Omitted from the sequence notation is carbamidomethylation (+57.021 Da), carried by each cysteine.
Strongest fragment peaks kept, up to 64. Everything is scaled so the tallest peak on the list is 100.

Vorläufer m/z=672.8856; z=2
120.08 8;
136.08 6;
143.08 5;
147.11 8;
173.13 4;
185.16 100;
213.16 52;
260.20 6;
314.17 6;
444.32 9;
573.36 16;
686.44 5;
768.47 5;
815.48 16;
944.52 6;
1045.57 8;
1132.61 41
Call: VLSTEEIEALLK
Probability: 99%
Chemical formula: C60H105N13O21 | Monoisotopic mass: 1343.7548 Da | Mass error: +1.4 ppm | Intensity explained: 91% | Bonds covered: 9 of 11 | Protein: Proteasome subunit alpha type-7 (pas-4, Q95005) | Precursor neutral mass: 1343.757 Da
Fragment assignments:
147.11	y1
260.20	y2
444.32	y4
573.36	y5
686.44	y6
815.48	y7
944.52	y8
1045.57	y9
1132.61	y10
213.16	b2
185.16	a2
314.17	internal IEA

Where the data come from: organism=Caenorhabditis elegans. The sample: material: whole animals, neuronal proteins labelled by TurboID; genotype: pan-neuronal pkc-1(A160E) gain of function; pan-neuronal TurboID; time: young adult; extract: streptavidin-enriched proteins, total peptides. The protease used was trypsin. The spectra come from Q Exactive HF, and fragmentation was by HCD.